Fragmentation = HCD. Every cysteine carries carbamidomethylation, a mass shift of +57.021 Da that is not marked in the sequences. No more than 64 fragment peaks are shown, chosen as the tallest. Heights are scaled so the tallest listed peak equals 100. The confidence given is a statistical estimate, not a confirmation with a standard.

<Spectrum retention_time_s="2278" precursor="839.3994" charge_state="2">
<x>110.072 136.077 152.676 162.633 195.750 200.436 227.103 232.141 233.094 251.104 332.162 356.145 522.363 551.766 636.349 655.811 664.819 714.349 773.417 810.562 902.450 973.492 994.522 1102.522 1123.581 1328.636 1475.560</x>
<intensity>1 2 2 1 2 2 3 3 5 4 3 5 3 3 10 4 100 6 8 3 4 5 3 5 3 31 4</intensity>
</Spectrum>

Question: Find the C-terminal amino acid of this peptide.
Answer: Residue: arginine (R).

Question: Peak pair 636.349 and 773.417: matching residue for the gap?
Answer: That is a gap of 137.068, so it matches histidine (H) (residue mass 137.059).

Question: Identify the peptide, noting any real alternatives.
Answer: YSVPEEAEHGTFVGR
Assignment confidence: 0.99

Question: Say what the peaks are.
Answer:
- 110.072: imm(H)
- 136.077: imm(Y)
- 227.103: internal PE
- 232.141: y2
- 233.094: b2-H2O
- 251.104: b2
- 332.162: b3-H2O
- 356.145: internal PEE
- 551.766: y10²⁺
- 636.349: y6
- 655.811: y12-H2O²⁺
- 664.819: y12²⁺
- 714.349: y13²⁺
- 773.417: y7
- 902.450: y8
- 973.492: y9
- 1102.522: y10
- 1328.636: y12

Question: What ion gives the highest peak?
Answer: mz=664.819; ion=y12²⁺; description=the last 12 residues (PEEAEHGTFVGR), charge 2+

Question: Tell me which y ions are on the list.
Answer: y2, y6, y7, y8, y9, y10, y12 and y13.